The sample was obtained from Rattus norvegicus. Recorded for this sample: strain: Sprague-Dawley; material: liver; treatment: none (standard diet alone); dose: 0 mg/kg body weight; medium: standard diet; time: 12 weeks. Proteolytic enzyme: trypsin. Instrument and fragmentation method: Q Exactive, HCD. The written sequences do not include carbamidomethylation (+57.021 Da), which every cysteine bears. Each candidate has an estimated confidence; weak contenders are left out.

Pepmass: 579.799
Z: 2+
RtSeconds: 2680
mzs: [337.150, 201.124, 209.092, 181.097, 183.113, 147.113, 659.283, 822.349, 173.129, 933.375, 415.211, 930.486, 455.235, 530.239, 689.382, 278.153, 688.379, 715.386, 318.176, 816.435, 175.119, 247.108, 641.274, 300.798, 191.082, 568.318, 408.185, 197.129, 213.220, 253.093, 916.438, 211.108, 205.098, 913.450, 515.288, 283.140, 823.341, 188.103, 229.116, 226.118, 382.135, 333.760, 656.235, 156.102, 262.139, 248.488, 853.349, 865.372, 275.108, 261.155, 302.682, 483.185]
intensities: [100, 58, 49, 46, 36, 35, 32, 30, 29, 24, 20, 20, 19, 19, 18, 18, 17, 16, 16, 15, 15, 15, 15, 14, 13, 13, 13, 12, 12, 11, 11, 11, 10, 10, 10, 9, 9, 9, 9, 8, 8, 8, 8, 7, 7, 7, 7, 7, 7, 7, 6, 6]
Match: EVNTFIHGNK
Confidence: almost certain
Modifications: none | Molecular formula: C51H79N15O16 | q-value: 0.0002
Ion assignments: 147.113: y1, 201.124: a2, 211.108: b2-H2O, 229.116: b2, 261.155: y2, 318.176: y3, 455.235: y4, 568.318: y5, 715.386: y6, 816.435: y7, 913.450: y8-NH3